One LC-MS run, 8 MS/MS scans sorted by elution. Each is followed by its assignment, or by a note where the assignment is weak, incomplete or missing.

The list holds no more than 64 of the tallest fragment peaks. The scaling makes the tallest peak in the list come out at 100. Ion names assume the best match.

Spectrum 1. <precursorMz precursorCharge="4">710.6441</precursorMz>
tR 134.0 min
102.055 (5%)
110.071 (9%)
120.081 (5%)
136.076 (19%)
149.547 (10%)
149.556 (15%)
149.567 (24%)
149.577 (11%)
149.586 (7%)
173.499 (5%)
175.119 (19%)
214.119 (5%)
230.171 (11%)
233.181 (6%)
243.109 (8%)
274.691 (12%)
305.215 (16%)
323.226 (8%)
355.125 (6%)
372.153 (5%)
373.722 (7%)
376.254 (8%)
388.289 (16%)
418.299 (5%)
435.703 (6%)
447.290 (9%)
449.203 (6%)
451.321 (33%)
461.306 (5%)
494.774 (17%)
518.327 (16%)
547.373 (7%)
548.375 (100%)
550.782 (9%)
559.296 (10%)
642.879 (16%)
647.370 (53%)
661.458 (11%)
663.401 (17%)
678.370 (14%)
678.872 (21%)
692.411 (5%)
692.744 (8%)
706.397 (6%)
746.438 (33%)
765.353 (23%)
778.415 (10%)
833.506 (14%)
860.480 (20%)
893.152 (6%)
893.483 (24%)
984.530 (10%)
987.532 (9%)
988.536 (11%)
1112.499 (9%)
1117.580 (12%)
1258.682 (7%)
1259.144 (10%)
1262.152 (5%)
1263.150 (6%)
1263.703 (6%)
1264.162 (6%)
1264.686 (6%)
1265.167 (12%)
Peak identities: 102.055 (Imm-E) | 120.081 (Imm-F) | 136.076 (Imm-Y) | 175.119 (y1) | 305.215 (cleaved tag) | 642.879 (b6++) | 692.411 (b10+++) | 692.744 (b10+++ iso1) | 765.353 (y6) | 778.415 (y10++)
Proposed sequence: [TMTpro]-K[TMTpro]VEGFDMVQK[TMTpro]PSNYER [possible, 60%]

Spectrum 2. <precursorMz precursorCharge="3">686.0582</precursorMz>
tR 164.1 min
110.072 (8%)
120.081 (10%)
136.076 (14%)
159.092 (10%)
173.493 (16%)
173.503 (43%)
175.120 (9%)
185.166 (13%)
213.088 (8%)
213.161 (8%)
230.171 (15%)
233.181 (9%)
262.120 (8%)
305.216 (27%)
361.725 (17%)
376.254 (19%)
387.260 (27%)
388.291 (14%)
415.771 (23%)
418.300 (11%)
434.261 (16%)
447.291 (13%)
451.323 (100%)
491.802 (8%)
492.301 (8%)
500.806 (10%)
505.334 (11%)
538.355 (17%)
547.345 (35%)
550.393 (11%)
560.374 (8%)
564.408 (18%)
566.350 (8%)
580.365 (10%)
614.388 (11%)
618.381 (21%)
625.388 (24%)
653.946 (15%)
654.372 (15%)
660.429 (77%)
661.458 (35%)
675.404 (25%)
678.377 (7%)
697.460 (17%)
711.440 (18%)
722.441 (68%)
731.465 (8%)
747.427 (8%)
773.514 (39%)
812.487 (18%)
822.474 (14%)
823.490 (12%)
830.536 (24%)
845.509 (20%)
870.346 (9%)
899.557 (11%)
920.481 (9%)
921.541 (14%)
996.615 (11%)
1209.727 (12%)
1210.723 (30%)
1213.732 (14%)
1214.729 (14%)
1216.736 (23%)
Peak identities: 305.216 (cleaved tag) | 361.725 (y4++) | 434.261 (b1) | 451.323 (y1) | 538.355 (y2) | 547.345 (b2) | 625.388 (y3) | 660.429 (b3) | 722.441 (y4) | 773.514 (b4) | 823.490 (y5) | 830.536 (b5)
Proposed sequence: [TMTpro]-EILLGC[Carbamidomethyl]TAATPSSK[TMTpro] [confident, 99%]
Calculated monoisotopic mass: 2055.1531 Da; Error: -0.2 ppm; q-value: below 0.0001; Residues the ladder does not order: C6-A9

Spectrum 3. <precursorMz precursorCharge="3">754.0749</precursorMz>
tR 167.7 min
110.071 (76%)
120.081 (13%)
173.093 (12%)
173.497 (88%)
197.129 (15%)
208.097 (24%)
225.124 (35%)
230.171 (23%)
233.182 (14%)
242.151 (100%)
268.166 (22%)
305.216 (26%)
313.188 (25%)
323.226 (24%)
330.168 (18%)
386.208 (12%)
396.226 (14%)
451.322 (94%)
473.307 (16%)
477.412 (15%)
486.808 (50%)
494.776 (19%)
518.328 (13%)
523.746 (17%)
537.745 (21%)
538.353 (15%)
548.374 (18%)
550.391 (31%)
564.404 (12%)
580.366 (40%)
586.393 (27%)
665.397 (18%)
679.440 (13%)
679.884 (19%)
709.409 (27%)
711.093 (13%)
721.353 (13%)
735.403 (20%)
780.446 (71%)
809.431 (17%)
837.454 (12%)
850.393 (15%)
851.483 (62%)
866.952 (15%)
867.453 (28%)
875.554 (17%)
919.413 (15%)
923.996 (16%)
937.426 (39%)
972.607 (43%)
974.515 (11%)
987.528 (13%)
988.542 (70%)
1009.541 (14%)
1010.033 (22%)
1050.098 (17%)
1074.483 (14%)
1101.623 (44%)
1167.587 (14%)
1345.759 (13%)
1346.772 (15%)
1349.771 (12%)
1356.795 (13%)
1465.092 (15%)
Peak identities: 110.071 (Imm-H) | 305.216 (cleaved tag) | 451.322 (y1) | 486.808 (y6++) | 537.745 (b6++) | 550.391 (y2) | 679.440 (y3) | 721.353 (b3) | 850.393 (b4) | 875.554 (y5) | 919.413 (b5-H2O) | 937.426 (b5) | 972.607 (y6) | 1074.483 (b6)
Proposed sequence: [TMTpro]-WDDESHITPPVEVK[TMTpro] [confident, 99%]
Calculated monoisotopic mass: 2259.2032 Da; Error: -0.2 ppm; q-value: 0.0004; Residues the ladder does not order: W1-D3, I7-T8, P10-V11

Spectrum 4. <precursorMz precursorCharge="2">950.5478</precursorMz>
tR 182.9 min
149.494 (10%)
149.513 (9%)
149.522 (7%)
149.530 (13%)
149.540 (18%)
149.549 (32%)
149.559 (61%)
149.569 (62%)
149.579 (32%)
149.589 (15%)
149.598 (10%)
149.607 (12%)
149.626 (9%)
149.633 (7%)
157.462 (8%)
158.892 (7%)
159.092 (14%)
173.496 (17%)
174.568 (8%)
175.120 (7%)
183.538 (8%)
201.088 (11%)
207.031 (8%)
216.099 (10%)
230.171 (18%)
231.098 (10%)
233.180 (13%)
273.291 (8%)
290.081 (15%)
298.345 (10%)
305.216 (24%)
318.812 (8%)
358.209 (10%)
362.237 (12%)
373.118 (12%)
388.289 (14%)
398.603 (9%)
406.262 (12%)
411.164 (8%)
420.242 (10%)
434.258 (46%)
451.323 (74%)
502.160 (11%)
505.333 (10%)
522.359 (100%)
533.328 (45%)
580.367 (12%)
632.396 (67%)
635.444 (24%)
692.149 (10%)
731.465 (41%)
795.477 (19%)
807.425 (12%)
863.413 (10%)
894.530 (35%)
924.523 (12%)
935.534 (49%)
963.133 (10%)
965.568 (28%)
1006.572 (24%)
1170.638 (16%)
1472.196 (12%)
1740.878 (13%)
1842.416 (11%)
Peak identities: 305.216 (cleaved tag) | 406.262 (a1) | 434.258 (b1) | 451.323 (y1) | 505.333 (a2) | 533.328 (b2) | 632.396 (b3) | 731.465 (b4) | 894.530 (b5) | 935.534 (y5) | 965.568 (b6) | 1006.572 (y6)
Proposed sequence: [TMTpro]-EVVVYAPLC[Carbamidomethyl]NK[TMTpro] [confident, 99%]
Calculated monoisotopic mass: 1899.0785 Da; Error: +1.3 ppm; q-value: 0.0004; Residues the ladder does not order: P7-N10

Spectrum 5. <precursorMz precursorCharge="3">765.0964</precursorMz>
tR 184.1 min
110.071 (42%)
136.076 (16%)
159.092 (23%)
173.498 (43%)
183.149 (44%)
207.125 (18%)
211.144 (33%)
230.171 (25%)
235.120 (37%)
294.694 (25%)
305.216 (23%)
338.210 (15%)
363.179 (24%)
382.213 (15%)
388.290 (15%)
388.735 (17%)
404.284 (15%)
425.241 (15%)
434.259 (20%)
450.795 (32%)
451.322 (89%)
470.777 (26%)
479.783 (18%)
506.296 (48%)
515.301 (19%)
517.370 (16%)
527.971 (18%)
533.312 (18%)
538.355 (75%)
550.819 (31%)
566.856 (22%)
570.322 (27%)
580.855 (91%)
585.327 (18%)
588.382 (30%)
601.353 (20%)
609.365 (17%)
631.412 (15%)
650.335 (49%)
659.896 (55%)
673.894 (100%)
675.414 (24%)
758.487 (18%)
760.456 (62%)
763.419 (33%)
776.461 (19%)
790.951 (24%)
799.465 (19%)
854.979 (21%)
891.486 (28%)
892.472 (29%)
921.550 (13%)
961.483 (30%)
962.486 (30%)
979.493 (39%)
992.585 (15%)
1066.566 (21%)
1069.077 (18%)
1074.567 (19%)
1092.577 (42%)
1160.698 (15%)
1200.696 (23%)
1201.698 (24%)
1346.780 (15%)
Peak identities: 110.071 (Imm-H) | 136.076 (Imm-Y) | 159.092 (Imm-W) | 305.216 (cleaved tag) | 363.179 (int PHQ) | 450.795 (b2++) | 580.855 (b4++) | 585.327 (y5) | 673.894 (b5++) | 790.951 (b7++) | 854.979 (b8++) | 1160.698 (b4) | 1346.780 (b5)
Proposed sequence: [TMTpro]-K[TMTpro]YPYWPHQPIENL [possible, 60%]

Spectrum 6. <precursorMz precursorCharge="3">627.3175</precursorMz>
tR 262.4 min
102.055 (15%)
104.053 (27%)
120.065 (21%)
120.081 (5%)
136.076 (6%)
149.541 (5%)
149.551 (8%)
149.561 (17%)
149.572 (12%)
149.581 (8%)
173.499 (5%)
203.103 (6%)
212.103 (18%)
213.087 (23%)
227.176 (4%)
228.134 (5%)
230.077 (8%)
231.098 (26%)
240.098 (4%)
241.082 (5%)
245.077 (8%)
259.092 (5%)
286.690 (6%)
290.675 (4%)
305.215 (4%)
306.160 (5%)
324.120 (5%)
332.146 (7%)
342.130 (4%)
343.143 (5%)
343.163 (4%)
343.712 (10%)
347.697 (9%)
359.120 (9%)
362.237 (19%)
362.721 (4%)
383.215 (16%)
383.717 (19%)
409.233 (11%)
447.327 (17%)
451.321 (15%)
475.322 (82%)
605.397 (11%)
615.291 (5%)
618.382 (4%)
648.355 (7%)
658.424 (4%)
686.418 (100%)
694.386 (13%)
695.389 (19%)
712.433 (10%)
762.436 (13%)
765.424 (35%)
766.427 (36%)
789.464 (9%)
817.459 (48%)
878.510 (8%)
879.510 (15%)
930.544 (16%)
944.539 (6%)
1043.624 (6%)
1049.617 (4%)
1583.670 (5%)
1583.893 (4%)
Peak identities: 102.055 (y1-H2O) | 104.053 (Imm-M) | 120.065 (y1) | 212.103 (int PN) | 227.176 (int LL) | 228.134 (int LN) | 230.077 (int ND) | 231.098 (y2-H2O) | 241.082 (int EE-H2O) | 245.077 (int DE) | 259.092 (int EE) | 305.215 (cleaved tag) | 332.146 (y3-H2O) | 343.143 (int PNM) | 343.163 (int LND) | 359.120 (int NDE) | 362.237 (b1) | 447.327 (a2) | 475.322 (b2) | 658.424 (a4) | 686.418 (b4) | 789.464 (a5) | 817.459 (b5) | 930.544 (b6) | 1043.624 (b7)
Proposed sequence: [TMTpro]-GIPNMLLNDEETET [confident, 99%]
Calculated monoisotopic mass: 1878.9205 Da; Error: +5.4 ppm; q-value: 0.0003; Residues the ladder does not order: P3-N4, N8-E13

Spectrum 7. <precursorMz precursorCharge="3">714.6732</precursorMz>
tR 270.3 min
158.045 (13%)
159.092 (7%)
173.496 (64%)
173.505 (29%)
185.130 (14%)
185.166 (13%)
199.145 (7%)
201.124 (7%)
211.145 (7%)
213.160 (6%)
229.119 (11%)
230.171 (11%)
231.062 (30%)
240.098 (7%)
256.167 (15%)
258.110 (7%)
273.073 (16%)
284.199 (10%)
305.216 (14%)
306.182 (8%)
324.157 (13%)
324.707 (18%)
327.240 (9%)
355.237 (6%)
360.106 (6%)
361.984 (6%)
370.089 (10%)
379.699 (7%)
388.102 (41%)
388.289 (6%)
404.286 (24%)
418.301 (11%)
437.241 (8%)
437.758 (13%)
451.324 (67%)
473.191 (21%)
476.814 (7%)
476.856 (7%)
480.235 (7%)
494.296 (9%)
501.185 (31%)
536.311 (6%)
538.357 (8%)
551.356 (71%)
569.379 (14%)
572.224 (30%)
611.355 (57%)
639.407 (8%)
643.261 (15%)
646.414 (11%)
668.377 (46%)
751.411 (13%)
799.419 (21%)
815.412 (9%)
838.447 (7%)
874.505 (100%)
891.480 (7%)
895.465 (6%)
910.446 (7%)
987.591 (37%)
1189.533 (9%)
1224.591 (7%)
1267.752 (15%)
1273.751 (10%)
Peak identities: 158.045 (b1) | 256.167 (int IAA) | 273.073 (b2) | 284.199 (int ALV) | 305.216 (cleaved tag) | 306.182 (y2++) | 355.237 (int AALV) | 360.106 (a3) | 370.089 (b3-H2O) | 379.699 (y3++) | 388.102 (b3) | 451.324 (y1) | 473.191 (a4) | 480.235 (y6++) | 501.185 (b4) | 572.224 (b5) | 611.355 (y2) | 643.261 (b6) | 751.411 (y4-CH4SO) | 815.412 (y4) | 838.447 (y5-CH4SO) | 895.465 (y6-CH4SO)
Proposed sequence: [Acetyl]-DDDIAALVVDNGSGM[Oxidation]C[Carbamidomethyl]K[TMTpro] [confident, 99%]
Calculated monoisotopic mass: 2140.9941 Da; Error: +1.7 ppm; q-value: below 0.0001; Residues the ladder does not order: L7-N11, G12-S13

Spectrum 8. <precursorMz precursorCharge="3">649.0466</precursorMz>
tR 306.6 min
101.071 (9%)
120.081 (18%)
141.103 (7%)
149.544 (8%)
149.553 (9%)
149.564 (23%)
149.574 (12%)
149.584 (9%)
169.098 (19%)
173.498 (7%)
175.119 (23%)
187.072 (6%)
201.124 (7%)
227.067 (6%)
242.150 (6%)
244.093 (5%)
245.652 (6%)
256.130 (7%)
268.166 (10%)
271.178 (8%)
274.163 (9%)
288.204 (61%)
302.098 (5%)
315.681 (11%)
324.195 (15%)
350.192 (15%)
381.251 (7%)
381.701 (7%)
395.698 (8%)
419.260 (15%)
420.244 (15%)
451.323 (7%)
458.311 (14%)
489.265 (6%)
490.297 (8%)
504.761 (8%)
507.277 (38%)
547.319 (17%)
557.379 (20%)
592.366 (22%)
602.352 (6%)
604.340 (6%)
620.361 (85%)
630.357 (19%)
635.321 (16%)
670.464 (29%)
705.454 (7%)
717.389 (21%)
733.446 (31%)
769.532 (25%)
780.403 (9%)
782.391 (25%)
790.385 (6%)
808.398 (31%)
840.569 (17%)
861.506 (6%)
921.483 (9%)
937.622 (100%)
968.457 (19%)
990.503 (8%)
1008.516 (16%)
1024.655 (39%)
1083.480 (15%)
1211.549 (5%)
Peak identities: 141.103 (int PA-CO) | 169.098 (int PA) | 175.119 (y1) | 201.124 (int LS) | 256.130 (int SPA) | 268.166 (int PAV) | 271.178 (y2-NH3) | 288.204 (y2) | 381.251 (int PAVI) | 419.260 (b1) | 458.311 (y4) | 490.297 (b2) | 547.319 (b3) | 557.379 (y5) | 630.357 (b4-H2O) | 670.464 (y6) | 769.532 (y7) | 780.403 (a5) | 790.385 (b5-H2O) | 808.398 (b5) | 840.569 (y8) | 921.483 (b6) | 937.622 (y9) | 990.503 (b7-H2O) | 1008.516 (b7) | 1024.655 (y10)
Proposed sequence: [TMTpro]-NAGTC[Carbamidomethyl]LSPAVIVGLLR [confident, 99%]
Calculated monoisotopic mass: 1944.1151 Da; Error: +1.5 ppm; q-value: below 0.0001; Residues the ladder does not order: T4-C5, G13-L14

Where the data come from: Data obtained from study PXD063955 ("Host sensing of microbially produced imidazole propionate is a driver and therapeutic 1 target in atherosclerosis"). The analysed material came from Mus musculus. The enzyme used for digestion was trypsin. Fragment spectra were generated by HCD and measured on Orbitrap Fusion.